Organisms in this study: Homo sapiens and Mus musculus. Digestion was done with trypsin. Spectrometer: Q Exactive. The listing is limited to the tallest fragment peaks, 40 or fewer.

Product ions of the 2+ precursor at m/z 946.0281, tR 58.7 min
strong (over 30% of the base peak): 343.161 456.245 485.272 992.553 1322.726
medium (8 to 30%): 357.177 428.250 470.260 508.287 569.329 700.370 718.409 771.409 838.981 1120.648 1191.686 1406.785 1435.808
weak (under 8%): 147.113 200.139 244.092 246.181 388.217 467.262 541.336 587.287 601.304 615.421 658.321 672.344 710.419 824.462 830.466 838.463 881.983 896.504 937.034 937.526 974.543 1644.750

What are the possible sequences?
1) VDQIIMAKPAGGPKPPSGK: confident

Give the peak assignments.
y1 147.113
int. AK 200.139
int. DQ 244.092
b3 343.161
int. DQI 357.177
y4 388.217
a4 428.250
b4 456.245
y5-H2O 467.262
int. DQII 470.260
y5 485.272
int. PAGGPK 508.287
a5 541.336
b5 569.329
b6 700.370
y7 710.419
y15^2 718.409
b7 771.409
y9 824.462
y17-NH3^2 830.466
y17^2 838.981
y11-H2O 974.543
y11 992.553
y12 1120.648
y13 1191.686
y14 1322.726
b14 1406.785
y15 1435.808

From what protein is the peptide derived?
T-complex protein 1 subunit theta (CCT8, P50990, Homo sapiens), residues 521 to 539 (shared; other genes: 2).

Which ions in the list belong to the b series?
b3, b4, b5, b6, b7 and b14.